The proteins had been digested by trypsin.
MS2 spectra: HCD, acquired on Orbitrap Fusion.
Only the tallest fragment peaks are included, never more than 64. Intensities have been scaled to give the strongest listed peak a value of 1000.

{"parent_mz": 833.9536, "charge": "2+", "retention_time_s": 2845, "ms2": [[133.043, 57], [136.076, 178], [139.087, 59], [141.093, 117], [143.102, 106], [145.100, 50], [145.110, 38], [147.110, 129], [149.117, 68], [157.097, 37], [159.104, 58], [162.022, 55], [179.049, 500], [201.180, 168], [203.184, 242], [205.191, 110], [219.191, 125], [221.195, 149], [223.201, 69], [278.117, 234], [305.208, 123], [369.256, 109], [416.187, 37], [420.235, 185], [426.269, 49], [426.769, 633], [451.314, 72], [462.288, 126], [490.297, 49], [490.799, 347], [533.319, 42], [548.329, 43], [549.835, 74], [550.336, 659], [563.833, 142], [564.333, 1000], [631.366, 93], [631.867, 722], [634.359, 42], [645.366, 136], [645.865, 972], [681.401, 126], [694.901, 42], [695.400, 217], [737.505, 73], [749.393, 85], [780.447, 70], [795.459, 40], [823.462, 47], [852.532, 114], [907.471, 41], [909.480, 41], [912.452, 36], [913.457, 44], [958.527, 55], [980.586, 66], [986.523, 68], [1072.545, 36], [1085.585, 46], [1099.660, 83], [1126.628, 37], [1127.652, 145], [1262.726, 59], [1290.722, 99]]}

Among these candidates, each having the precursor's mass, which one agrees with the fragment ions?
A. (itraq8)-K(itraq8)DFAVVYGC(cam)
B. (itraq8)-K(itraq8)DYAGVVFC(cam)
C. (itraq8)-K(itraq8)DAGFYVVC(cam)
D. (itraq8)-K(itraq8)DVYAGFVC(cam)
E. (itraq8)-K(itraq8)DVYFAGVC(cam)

Result: C, (itraq8)-K(itraq8)DAGFYVVC(cam).

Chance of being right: 99%
Ions assigned:
179.049 y1 +C(cam)
278.117 y2 +V
737.505 b1 +(itraq8)-K(itraq8)
852.532 b2 +D
980.586 b4 +AG
490.799 b4 2+
1127.652 b5 +F
564.333 b5 2+
1290.722 b6 +Y
645.865 b6 2+
695.400 b7 2+ +V
1099.660 a5
1262.726 a6
133.043 Imm-C(cam)
136.076 Imm-Y